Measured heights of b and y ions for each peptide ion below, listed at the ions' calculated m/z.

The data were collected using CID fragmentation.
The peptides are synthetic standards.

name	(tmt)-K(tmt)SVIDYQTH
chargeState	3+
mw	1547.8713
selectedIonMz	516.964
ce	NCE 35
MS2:
m=1164.703;h=1 (b6)
m=875.426;h=2 (y7)
m=776.357;h=2 (y6)
m=697.408;h=83 (b8++)
m=674.460;h=3 (b2)
m=663.273;h=1 (y5)
m=646.884;h=76 (b7++)
m=587.428;h=1 (b1)
m=582.855;h=11 (b6++)
m=548.246;h=10 (y4)
m=501.323;h=100 (b5++)
m=481.733;h=25 (y8++)
m=443.810;h=59 (b4++)
m=438.217;h=3 (y7++)
m=387.268;h=7 (b3++)
m=385.183;h=3 (y3)
m=337.734;h=3 (b2++)
m=294.218;h=3 (b1++)
m=257.124;h=9 (y2)
m=156.077;h=10 (y1)

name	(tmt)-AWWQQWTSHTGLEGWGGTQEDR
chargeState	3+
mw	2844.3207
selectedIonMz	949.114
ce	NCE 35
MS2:
m=1730.773;h=4 (y16)
m=1629.725;h=9 (y15)
m=1542.693;h=7 (y14)
m=1541.749;h=4 (b10)
m=1440.701;h=7 (b9)
m=1405.634;h=47 (y13)
m=1336.112;h=33 (b21++)
m=1304.587;h=87 (y12)
m=1303.642;h=29 (b8)
m=1278.598;h=18 (b20++)
m=1273.068;h=11 (y21++)
m=1247.565;h=20 (y11)
m=1216.610;h=38 (b7)
m=1214.077;h=11 (b19++)
m=1180.028;h=7 (y20++)
m=1150.048;h=9 (b18++)
m=1134.481;h=56 (y10)
m=1115.562;h=38 (b6)
m=1099.524;h=15 (b17++)
m=1086.988;h=7 (y19++)
m=1071.013;h=24 (b16++)
m=1042.502;h=25 (b15++)
m=1022.959;h=9 (y18++)
m=1005.438;h=100 (y9)
m=958.930;h=5 (y17++)
m=949.463;h=5 (b14++)
m=929.483;h=53 (b5)
m=920.952;h=76 (b13++)
m=865.890;h=15 (y16++)
m=856.431;h=56 (b12++)
m=815.366;h=16 (y15++)
m=801.424;h=45 (b4)
m=799.889;h=47 (b11++)
m=771.850;h=65 (y14++)
m=762.338;h=96 (y7)
m=720.854;h=18 (b9++)
m=705.316;h=24 (y6)
m=703.321;h=15 (y13++)
m=673.366;h=24 (b3)
m=648.295;h=7 (y5)
m=624.286;h=5 (y11++)
m=567.744;h=4 (y10++)
m=547.247;h=7 (y4)
m=503.223;h=2 (y9++)
m=487.287;h=16 (b2)
m=474.712;h=5 (y8++)
m=419.188;h=4 (y3)
m=381.672;h=2 (y7++)
m=301.207;h=7 (b1)
m=290.146;h=5 (y2)

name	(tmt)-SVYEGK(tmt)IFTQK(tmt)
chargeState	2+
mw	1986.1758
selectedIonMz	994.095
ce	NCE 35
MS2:
m=1670.988;h=7 (y10)
m=1611.915;h=35 (b10)
m=1571.920;h=42 (y9)
m=1483.856;h=26 (b9)
m=1408.856;h=35 (y8)
m=1382.808;h=45 (b8)
m=1279.814;h=92 (y7)
m=1235.740;h=75 (b7)
m=1222.792;h=20 (y6)
m=1122.656;h=66 (b6)
m=865.534;h=60 (y5)
m=835.998;h=54 (y10++)
m=806.461;h=34 (b10++)
m=786.464;h=49 (y9++)
m=765.398;h=8 (b5)
m=752.450;h=90 (y4)
m=742.432;h=5 (b9++)
m=708.377;h=83 (b4)
m=704.932;h=15 (y8++)
m=691.908;h=11 (b8++)
m=640.411;h=100 (y7++)
m=618.374;h=14 (b7++)
m=605.382;h=68 (y3)
m=579.334;h=33 (b3)
m=561.832;h=16 (b6++)
m=504.334;h=24 (y2)
m=416.271;h=24 (b2)
m=376.276;h=40 (y1)
m=317.202;h=19 (b1)

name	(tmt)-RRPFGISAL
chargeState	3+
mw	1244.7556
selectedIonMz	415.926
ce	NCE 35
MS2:
m=557.838;h=100 (b8++)
m=542.372;h=3 (b2)
m=522.319;h=18 (b7++)
m=478.803;h=6 (b6++)
m=422.261;h=2 (b5++)
m=203.139;h=2 (y2)
m=132.102;h=5 (y1)

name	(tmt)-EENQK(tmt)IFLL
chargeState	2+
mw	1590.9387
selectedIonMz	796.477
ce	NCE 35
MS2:
m=1233.740;h=6 (y8)
m=1200.699;h=3 (b6)
m=1104.698;h=9 (y7)
m=1087.615;h=4 (b5)
m=990.655;h=3 (y6)
m=862.596;h=5 (y5)
m=730.357;h=85 (b4)
m=674.387;h=100 (b7++)
m=602.298;h=6 (b3)
m=600.853;h=77 (b6++)
m=552.853;h=2 (y7++)
m=544.311;h=48 (b5++)
m=505.338;h=1 (y4)
m=488.255;h=9 (b2)
m=359.213;h=5 (b1)

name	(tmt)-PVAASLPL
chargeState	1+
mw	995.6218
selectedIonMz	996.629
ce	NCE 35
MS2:
m=865.534;h=43 (b7)
m=768.482;h=100 (b6)
m=655.398;h=36 (b5)
m=568.366;h=14 (b4)
m=497.328;h=5 (b3)
m=426.291;h=3 (b2)

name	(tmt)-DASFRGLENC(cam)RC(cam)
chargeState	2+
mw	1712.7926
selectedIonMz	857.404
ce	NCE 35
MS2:
m=1369.610;h=1 (y11)
m=1219.627;h=1 (b9)
m=1105.584;h=8 (b8)
m=976.541;h=1 (b7)
m=908.371;h=10 (y7)
m=806.436;h=4 (b5)
m=768.383;h=17 (b11++)
m=738.266;h=6 (y5)
m=690.332;h=2 (b10++)
m=685.309;h=100 (y11++)
m=650.335;h=2 (b4)
m=649.790;h=1 (y10++)
m=610.317;h=2 (b9++)
m=609.223;h=10 (y4)
m=606.274;h=3 (y9++)
m=503.266;h=2 (b3)
m=416.234;h=1 (b2)
m=345.197;h=5 (b1)

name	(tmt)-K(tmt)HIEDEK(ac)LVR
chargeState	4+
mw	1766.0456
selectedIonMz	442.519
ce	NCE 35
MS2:
m=801.446;h=14 (y6)
m=747.440;h=10 (b8++)
m=690.898;h=51 (b7++)
m=686.420;h=11 (y5)
m=605.845;h=65 (b6++)
m=587.428;h=5 (b1)
m=557.377;h=37 (y4)
m=541.324;h=80 (b5++)
m=531.652;h=8 (b9+++)
m=522.290;h=13 (y8++)
m=498.629;h=19 (b8+++)
m=483.810;h=67 (b4++)
m=460.934;h=90 (b7+++)
m=419.289;h=32 (b3++)
m=404.233;h=66 (b6+++)
m=401.227;h=21 (y6++)
m=387.271;h=94 (y3)
m=362.747;h=79 (b2++)
m=361.218;h=100 (b5+++)
m=343.713;h=13 (y5++)
m=322.876;h=65 (b4+++)
m=279.862;h=3 (b3+++)
m=279.192;h=25 (y4++)
m=274.187;h=43 (y2)
m=267.820;h=1 (y6+++)
m=194.139;h=2 (y3++)
m=175.119;h=23 (y1)

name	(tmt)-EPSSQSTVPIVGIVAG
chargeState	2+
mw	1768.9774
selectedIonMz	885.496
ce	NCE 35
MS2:
m=1411.779;h=5 (y15)
m=1354.742;h=7 (b11)
m=1255.673;h=7 (b10)
m=1140.662;h=2 (y12)
m=1045.536;h=100 (b8)
m=1012.604;h=7 (y11)
m=946.468;h=5 (b7)
m=845.420;h=5 (b6)
m=824.524;h=5 (y9)
m=758.388;h=4 (b5)
m=725.456;h=66 (y8)
m=630.330;h=2 (b4)
m=628.403;h=4 (y7)
m=515.319;h=5 (y6)
m=416.250;h=4 (y5)
m=359.229;h=5 (y4)

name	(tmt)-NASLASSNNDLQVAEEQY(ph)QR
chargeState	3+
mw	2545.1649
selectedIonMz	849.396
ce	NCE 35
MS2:
m=1614.828;h=2 (b14)
m=1543.791;h=12 (b13)
m=1458.626;h=4 (y11)
m=1444.723;h=12 (b12)
m=1343.599;h=4 (y10)
m=1316.664;h=16 (b11)
m=1230.515;h=9 (y9)
m=1203.580;h=14 (b10)
m=1102.456;h=40 (y8)
m=1088.553;h=11 (b9)
m=1066.468;h=4 (y18++)
m=1022.952;h=5 (y17++)
m=1003.388;h=100 (y7)
m=974.510;h=11 (b8)
m=966.410;h=9 (y16++)
m=932.351;h=42 (y6)
m=930.892;h=19 (y15++)
m=887.376;h=18 (y14++)
m=860.468;h=7 (b7)
m=803.308;h=32 (y5)
m=786.838;h=37 (y12++)
m=773.435;h=54 (b6)
m=729.817;h=11 (y11++)
m=686.403;h=63 (b5)
m=674.266;h=32 (y4)
m=672.303;h=12 (y10++)
m=615.761;h=11 (y9++)
m=615.366;h=37 (b4)
m=551.732;h=11 (y8++)
m=546.207;h=28 (y3)
m=502.282;h=14 (b3)
m=466.679;h=4 (y6++)
m=415.250;h=7 (b2)
m=402.158;h=4 (y5++)
m=344.213;h=4 (b1)
m=303.178;h=7 (y2)
m=273.607;h=4 (y3++)

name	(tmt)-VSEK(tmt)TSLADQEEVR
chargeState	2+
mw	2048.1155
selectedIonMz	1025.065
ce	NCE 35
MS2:
m=1875.011;h=8 (b13)
m=1775.943;h=9 (b12)
m=1720.891;h=10 (y13)
m=1646.900;h=6 (b11)
m=1633.859;h=2 (y12)
m=1517.858;h=3 (b10)
m=1504.817;h=6 (y11)
m=1389.799;h=100 (b9)
m=1274.772;h=11 (b8)
m=1203.735;h=10 (b7)
m=1147.559;h=11 (y10)
m=1090.651;h=5 (b6)
m=1046.511;h=9 (y9)
m=1003.619;h=25 (b5)
m=959.479;h=11 (y8)
m=938.009;h=16 (b13++)
m=902.571;h=12 (b4)
m=888.475;h=28 (b12++)
m=860.949;h=23 (y13++)
m=846.395;h=12 (y7)
m=823.954;h=12 (b11++)
m=817.433;h=4 (y12++)
m=775.358;h=8 (y6)
m=759.432;h=8 (b10++)
m=752.912;h=23 (y11++)
m=695.403;h=21 (b9++)
m=660.331;h=81 (y5)
m=637.890;h=3 (b8++)
m=602.371;h=2 (b7++)
m=574.283;h=1 (y10++)
m=545.313;h=7 (b3)
m=532.273;h=2 (y4)
m=416.271;h=3 (b2)
m=403.230;h=6 (y3)
m=329.239;h=4 (b1)

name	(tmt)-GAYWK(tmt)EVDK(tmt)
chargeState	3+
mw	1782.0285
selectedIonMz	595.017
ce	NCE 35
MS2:
m=748.929;h=7 (y8++)
m=719.414;h=9 (y4)
m=713.411;h=30 (y7++)
m=707.371;h=4 (b4)
m=704.387;h=100 (b8++)
m=646.874;h=13 (b7++)
m=631.879;h=10 (y6++)
m=597.340;h=6 (b6++)
m=538.839;h=5 (y5++)
m=532.818;h=10 (b5++)
m=521.292;h=7 (b3)
m=491.303;h=9 (y2)
m=376.276;h=51 (y1)
m=358.229;h=5 (b2)
m=287.192;h=3 (b1)
m=188.642;h=1 (y1++)